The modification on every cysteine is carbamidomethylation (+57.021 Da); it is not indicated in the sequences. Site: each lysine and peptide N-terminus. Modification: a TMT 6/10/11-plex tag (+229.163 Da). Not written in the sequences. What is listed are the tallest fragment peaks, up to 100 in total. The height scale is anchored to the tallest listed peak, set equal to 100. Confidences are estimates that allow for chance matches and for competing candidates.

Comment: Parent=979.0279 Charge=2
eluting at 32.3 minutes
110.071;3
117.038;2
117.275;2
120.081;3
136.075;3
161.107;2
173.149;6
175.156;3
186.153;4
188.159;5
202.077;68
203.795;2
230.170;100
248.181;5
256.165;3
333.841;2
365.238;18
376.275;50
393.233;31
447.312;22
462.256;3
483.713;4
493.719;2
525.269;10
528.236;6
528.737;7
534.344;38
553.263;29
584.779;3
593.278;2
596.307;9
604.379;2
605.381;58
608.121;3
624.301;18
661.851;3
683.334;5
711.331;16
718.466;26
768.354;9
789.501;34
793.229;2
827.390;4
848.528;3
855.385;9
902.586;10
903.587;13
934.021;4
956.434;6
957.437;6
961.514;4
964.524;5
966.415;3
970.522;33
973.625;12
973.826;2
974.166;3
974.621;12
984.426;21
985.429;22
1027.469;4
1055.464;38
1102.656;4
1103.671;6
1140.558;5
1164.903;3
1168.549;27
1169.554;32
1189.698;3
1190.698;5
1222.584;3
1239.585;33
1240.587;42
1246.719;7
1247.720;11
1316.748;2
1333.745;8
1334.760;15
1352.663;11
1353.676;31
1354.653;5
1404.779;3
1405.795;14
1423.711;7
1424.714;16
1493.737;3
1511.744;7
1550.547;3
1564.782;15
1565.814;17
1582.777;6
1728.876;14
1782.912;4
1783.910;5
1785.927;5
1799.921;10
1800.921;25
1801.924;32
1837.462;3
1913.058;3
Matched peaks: 376.275 [y1 +K], 447.312 [y2 +A], 534.344 [y3 +S], 605.381 [y4 +A], 718.466 [y5 +I], 789.501 [y6 +A], 902.586 [y7 +I], 973.625 [y8 +A], 1102.656 [y9 +E], 1189.698 [y10 +S], 1246.719 [y11 +G], 1333.745 [y12 +S], 1404.779 [y13 +A], 393.233 [b1 +Y], 553.263 [b2 +C], 624.301 [b3 +A], 711.331 [b4 +S], 768.354 [b5 +G], 855.385 [b6 +S], 984.426 [b7 +E], 1055.464 [b8 +A], 1168.549 [b9 +I], 1239.585 [b10 +A], 1352.663 [b11 +I], 1423.711 [b12 +A], 966.415 [b7-H2O], 365.238 [a1], 525.269 [a2], 596.307 [a3], 683.334 [a4], 827.390 [a6], 956.434 [a7], 1027.469 [a8], 1140.558 [a9], 256.165 [AIA internal], 136.075 [imm. Y], 230.170 [intact tag], 957.437 [a7 M+1], 974.621 [y8 M+1], 985.429 [b7 M+1], 1169.554 [b9 M+1], 1240.587 [b10 M+1]
Top candidate: YCASGSEAIAIASAK
P(correct): 99%
Modifications: only the fixed ones | Molecular formula: C79[13C]8H143N19[15N]2O27S | Theoretical neutral mass: 1956.0392 Da | Precursor mass error: +1.0 ppm | Share of listed intensity explained: 63% | Backbone bonds with an ion: 14 of 14 | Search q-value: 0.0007 | Residues whose order the peaks leave open: none

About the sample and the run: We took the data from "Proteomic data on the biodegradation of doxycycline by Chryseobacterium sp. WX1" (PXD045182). Biological source: Chryseobacterium sp. P567. A doxycycline-degrading bacterium, Chryseobacterium sp. WX1, was studied to understand the molecular basis of doxycycline degradation. Cells were grown in triplicate in degradation medium with or without doxycycline (50 mg/L) for 24 h, and proteomes were compared by TMT-labelled quantitative proteomics, with the pooled TMT sample fractionated into 14 runs. The sample: strain: WX1; material: cells; time: 24 h; medium: doxycycline degradation medium. Peptides were produced with trypsin as the protease. The spectra come from Orbitrap Exploris 480, and fragmentation was by HCD.